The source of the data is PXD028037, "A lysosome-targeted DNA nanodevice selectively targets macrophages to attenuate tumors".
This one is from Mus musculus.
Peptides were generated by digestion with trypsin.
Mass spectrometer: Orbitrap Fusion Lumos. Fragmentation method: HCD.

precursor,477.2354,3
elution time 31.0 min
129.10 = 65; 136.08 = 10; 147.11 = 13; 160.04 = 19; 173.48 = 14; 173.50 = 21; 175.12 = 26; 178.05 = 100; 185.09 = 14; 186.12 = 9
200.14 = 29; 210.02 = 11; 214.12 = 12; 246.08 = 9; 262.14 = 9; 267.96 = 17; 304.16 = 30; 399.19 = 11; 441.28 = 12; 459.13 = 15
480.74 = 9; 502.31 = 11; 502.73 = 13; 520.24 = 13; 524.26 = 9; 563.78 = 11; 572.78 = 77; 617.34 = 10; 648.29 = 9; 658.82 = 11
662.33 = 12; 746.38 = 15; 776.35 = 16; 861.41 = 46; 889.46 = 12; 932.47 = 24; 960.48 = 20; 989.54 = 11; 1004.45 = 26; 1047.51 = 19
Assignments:
y1 +R: 175.12
y4 +AQK: 502.31
y5 +D: 617.34
y6 +E: 746.38
y7 +D: 861.41
y8 +V: 960.48
y8²⁺: 480.74
y9 +S: 1047.51
y9²⁺: 524.26
y10²⁺ +P: 572.78
y12²⁺ +GD: 658.82
y10-H2O²⁺: 563.78
internal-DPSV: 399.19
Rank 1: IGDPSVDEDAQKR
Est. probability: 99%
Chemical formula: C58H96N18O24
Calculated mass: 1428.6845 Da
Matched intensity: 34%
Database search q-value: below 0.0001
Precursor neutral mass: 1428.684 Da
Order not fixed by the main ion series: G2-D3, A10-K12